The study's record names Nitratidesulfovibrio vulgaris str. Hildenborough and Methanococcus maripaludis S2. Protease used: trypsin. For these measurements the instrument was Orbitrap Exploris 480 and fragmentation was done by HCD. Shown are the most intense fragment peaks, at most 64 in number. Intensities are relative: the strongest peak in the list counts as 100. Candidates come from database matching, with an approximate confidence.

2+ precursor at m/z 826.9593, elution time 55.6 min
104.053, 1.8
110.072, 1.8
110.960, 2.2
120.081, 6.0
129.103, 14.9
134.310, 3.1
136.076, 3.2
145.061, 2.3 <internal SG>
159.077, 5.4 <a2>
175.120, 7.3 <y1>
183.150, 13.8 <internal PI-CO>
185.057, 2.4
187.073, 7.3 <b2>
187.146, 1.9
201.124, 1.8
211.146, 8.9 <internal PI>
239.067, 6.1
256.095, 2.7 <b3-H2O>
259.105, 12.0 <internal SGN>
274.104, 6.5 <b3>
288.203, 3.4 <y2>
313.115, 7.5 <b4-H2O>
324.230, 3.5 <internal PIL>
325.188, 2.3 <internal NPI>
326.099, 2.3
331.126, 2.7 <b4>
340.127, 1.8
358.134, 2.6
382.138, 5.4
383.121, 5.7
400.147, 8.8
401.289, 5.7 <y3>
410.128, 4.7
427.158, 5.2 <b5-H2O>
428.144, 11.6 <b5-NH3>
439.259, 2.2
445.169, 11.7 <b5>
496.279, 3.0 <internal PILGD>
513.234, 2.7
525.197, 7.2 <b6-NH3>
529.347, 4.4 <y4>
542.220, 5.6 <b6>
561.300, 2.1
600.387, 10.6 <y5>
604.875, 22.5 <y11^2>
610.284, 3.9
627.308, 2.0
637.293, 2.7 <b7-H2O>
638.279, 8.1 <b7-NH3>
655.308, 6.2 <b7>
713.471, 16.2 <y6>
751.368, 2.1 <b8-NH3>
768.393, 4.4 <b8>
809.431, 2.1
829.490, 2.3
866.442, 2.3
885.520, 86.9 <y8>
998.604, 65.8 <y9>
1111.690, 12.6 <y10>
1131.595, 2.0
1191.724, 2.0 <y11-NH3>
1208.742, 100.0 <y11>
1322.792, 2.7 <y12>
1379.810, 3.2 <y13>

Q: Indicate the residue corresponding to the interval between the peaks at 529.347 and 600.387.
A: Difference 71.040, in line with alanine (A) (residue mass 71.037).

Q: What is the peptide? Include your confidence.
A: DASGNPILGDIAQLLR
Probability correct: 99%